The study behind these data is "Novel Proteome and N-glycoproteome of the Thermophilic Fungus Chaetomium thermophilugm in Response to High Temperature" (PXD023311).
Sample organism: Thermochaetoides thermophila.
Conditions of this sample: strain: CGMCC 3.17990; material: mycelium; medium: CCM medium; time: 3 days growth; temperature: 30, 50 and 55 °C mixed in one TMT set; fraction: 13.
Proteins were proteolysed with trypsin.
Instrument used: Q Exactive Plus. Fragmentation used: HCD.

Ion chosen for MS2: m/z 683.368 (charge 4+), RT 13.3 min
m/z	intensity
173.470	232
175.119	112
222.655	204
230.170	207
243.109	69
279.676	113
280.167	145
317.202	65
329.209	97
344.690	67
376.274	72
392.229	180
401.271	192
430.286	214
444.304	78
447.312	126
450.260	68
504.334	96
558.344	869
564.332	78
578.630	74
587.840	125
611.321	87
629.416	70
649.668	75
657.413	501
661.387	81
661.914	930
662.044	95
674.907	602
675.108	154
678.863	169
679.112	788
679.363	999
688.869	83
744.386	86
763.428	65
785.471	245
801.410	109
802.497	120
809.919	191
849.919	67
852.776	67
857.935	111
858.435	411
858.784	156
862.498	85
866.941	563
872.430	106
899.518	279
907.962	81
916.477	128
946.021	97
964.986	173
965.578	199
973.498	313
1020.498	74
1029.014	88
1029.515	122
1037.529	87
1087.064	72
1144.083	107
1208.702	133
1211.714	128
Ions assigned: 175.119 -> y1 +R | 444.304 -> y3 +RL | 222.655 -> y3(2+) | 280.167 -> y4(2+) +D | 344.690 -> y5(2+) +E | 587.840 -> y7(2+) +K(+229.16)E | 392.229 -> y7(3+) | 688.869 -> y9(2+) +SD | 809.919 -> y11(2+) +NQ | 866.941 -> y12(2+) +N | 916.477 -> y13(2+) +V | 611.321 -> y13(3+) | 973.498 -> y14(2+) +N | 1037.529 -> y15(2+) +Q | 1087.064 -> y16(2+) +V | 317.202 -> b1 +(+229.16)-S | 430.286 -> b2 +L | 558.344 -> b3 +Q | 657.413 -> b4 +V | 785.471 -> b5 +Q | 899.518 -> b6 +N | 1144.083 -> b16(2+) | 744.386 -> y10-NH3(2+) | 801.410 -> y11-NH3(2+) | 857.935 -> y12-H2O(2+) | 858.435 -> y12-NH3(2+) | 907.962 -> y13-NH3(2+) | 964.986 -> y14-NH3(2+) | 1029.014 -> y15-NH3(2+) | 629.416 -> a4 | 678.863 -> parent-H2O(4+) | 679.112 -> parent-NH3(4+) | 243.109 -> internal-QN | 230.170 -> cleaved tag | 679.363 -> parent-NH3(4+) M+1 | 1029.515 -> y15-NH3(2+) M+1
Top candidate: (+229.16)-SLQVQNVNNQSDK(+229.16)EEDRLR
Confidence in the match: very high
Chemical formula: C107[13C]8H194N34[15N]2O40
Theoretical neutral mass: 2729.4462 Da
Share of listed intensity explained: 65%
Bond coverage: 14 of 18
Source protein: Zinc finger domain-containing protein (CTHT_0036810, G0S7M0)
Neutral mass: 2729.443 Da
Stretches of unproven order: N9-Q10, S11-D12, K13-E14, R17-L18